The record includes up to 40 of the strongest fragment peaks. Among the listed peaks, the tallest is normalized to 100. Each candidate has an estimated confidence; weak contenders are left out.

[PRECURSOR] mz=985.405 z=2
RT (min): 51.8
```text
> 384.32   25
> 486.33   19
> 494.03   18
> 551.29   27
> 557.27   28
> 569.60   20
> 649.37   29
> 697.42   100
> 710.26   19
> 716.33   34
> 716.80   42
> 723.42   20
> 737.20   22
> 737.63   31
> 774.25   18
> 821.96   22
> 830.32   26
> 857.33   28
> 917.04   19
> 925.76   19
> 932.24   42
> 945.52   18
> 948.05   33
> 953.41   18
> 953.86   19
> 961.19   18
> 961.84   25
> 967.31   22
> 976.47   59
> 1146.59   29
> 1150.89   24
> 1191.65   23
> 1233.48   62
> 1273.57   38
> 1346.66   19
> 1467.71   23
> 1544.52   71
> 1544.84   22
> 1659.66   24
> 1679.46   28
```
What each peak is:
y7: 697.42
y8: 857.33
y11: 1146.59
y12: 1233.48
y13: 1346.66
y15: 1544.52
y16: 1659.66
y16(2+): 830.32
b6: 737.63
b11: 1273.57
b13: 1467.71
y5-NH3: 486.33
p-H2O(2+): 976.47
Likeliest peptide: M[+15.9949]YDPTLSSSDC[+57.0215]PPPDGSK (prob. 99%)
Mods: oxidation on M1 and carbamidomethylation on C11
Chemical formula: C81H124N20O33S2
Calculated mass: 1968.8081 Da
Protein match: Uncharacterized protein (AB1Y20_016539, A0AB34ICS9)
Taxon: Prymnesium parvum
Measured neutral mass: 1968.795 Da

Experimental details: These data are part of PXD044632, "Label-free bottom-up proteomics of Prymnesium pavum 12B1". The sample comes from Prymnesium parvum. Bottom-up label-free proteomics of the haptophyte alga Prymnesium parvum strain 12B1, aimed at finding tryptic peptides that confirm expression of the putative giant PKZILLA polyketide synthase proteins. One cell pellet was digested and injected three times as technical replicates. Recorded for this sample: strain: 12B1; material: lyophilized cell pellet; extract: tryptic peptides (urea/SDS lysate). The enzyme used for digestion was trypsin. MS/MS on Orbitrap Fusion, fragmentation by CID. Fragment tolerance: 0.5 m/z.